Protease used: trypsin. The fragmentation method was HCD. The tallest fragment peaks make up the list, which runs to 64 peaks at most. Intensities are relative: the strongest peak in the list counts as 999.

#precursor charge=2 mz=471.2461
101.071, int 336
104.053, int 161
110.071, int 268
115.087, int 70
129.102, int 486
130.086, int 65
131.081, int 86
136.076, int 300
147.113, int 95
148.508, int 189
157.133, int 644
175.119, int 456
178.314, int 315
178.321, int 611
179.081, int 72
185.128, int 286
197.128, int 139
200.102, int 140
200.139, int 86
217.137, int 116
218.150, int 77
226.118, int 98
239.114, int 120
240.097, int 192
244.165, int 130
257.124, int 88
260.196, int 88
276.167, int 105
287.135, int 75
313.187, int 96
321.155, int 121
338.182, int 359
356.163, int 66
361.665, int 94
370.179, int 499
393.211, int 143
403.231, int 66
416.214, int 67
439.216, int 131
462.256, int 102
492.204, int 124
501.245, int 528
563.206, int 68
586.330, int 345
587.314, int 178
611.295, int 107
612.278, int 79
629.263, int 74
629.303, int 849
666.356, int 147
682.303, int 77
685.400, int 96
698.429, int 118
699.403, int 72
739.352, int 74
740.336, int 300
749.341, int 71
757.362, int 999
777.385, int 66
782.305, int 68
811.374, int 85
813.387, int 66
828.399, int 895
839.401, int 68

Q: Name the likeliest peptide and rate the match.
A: {"LAQQYYR": 0.99}

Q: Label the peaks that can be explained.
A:
| m/z | ion |
|---|---|
| 101.071 | Q immonium |
| 136.076 | Y immonium |
| 157.133 | a2 |
| 175.119 | y1 |
| 185.128 | b2 |
| 200.102 | int(AQ) |
| 257.124 | int(QQ) |
| 313.187 | b3 |
| 321.155 | y2-NH3 |
| 338.182 | y2 |
| 501.245 | y3 |
| 611.295 | y4-H2O |
| 612.278 | y4-NH3 |
| 629.303 | y4 |
| 740.336 | y5-NH3 |
| 757.362 | y5 |
| 811.374 | y6-NH3 |
| 828.399 | y6 |

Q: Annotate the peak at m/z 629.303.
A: The peak at m/z 629.303 is the ion y4, which here means the last 4 residues (QYYR), charge 1+.

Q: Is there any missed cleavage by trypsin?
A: No missed sites.

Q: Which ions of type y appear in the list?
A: y1, y2, y3, y4, y5 and y6.

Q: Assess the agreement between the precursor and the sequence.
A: Using the theoretical m/z of 471.2456, one obtains an error of +1.0 ppm.